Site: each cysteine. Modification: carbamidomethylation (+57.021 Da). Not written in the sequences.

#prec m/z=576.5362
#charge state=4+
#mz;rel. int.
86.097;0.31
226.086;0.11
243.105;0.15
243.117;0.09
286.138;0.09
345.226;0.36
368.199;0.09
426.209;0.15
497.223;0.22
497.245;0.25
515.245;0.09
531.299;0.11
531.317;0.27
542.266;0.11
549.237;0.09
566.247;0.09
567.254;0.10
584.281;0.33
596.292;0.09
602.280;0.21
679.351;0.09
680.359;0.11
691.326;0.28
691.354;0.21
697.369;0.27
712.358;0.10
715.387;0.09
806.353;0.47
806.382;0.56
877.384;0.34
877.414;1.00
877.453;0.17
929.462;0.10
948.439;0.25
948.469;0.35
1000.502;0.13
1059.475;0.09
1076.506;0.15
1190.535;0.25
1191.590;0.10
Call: ESLNASIVDAINQAADCWGIR
Probability correct: 0.99
Modified residues: only the fixed ones | Error: +6.3 ppm | Share of listed intensity explained: 41% | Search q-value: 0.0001 | Protein match: Stomatin-like protein 2, mitochondrial (STOML2, Q9UJZ1) | Organism: Homo sapiens | Observed mass: 2302.116 Da | Residues whose order the peaks leave open: E1-A5, I7-D9, G19-R21
Assigned peaks: 345.226 = y3+, 531.299 = y4+, 691.326 = y5+, 806.353 = y6+, 877.384 = y7+, 948.439 = y8+, 1076.506 = y9+, 1190.535 = y10+, 515.245 = b5+, 602.280 = b6+, 929.462 = b9+, 1000.502 = b10+, 1059.475 = y9-NH3+, 497.245 = b5-H2O+, 286.138 = internal-VDA, 86.097 = imm(L/I)

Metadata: Derived from Homo sapiens. Enzyme used for proteolysis: trypsin. Instrument | TripleTOF 5600.